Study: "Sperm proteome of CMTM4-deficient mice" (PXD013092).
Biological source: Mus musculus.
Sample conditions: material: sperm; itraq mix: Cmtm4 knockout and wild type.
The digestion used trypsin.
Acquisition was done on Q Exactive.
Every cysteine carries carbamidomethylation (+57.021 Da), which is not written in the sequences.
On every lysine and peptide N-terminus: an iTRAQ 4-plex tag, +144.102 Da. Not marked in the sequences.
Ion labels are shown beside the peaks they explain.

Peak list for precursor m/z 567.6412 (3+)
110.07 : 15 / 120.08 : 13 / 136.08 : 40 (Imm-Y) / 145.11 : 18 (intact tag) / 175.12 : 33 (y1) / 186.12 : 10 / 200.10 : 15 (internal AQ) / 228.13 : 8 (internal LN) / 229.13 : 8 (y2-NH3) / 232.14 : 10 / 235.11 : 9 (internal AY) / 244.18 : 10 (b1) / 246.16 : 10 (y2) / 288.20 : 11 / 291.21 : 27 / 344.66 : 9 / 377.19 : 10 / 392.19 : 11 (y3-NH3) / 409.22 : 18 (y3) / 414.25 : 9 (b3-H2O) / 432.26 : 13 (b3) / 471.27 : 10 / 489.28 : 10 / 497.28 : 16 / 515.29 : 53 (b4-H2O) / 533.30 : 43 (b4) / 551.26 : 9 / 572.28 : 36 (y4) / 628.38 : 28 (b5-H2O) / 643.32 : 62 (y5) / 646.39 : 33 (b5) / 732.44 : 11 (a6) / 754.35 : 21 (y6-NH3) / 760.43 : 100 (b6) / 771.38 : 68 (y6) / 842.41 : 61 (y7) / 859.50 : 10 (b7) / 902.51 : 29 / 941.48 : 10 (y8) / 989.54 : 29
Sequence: VSTTLNVAQAYYAR
Probability correct: 99%
Calculated monoisotopic mass: 1699.9015 Da | Precursor error: +0.1 ppm | Share of listed intensity explained: 78% | Bonds covered: 12 of 13 | Protein match: Unconventional myosin-Ib (Myo1b, P46735) | Protein's organism: Mus musculus | Residues whose order the peaks leave open: S2-T3